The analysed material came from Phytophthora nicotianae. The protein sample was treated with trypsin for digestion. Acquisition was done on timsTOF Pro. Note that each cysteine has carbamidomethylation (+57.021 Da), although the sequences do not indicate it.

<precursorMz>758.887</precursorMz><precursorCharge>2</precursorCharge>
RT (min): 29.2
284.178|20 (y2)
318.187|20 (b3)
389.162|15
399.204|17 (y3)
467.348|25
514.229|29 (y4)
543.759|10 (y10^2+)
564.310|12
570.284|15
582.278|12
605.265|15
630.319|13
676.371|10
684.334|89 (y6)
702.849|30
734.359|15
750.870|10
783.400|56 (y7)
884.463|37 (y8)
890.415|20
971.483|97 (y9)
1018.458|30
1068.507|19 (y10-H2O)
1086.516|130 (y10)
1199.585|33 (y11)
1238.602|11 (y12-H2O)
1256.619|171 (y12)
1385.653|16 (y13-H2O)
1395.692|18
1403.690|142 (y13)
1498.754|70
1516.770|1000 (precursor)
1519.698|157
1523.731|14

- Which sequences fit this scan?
  * IFGIN[Deamidated]STVGIDDHK, probability 0.99

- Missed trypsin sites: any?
  Missed cleavages: none.

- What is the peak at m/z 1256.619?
  Identity of m/z 1256.619: y12 - the last 12 residues (GINSTVGIDDHK), charge 1+.

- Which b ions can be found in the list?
  b3.

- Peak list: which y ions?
  y2, y3, y4, y6, y7, y8, y9, y10, y11, y12 and y13.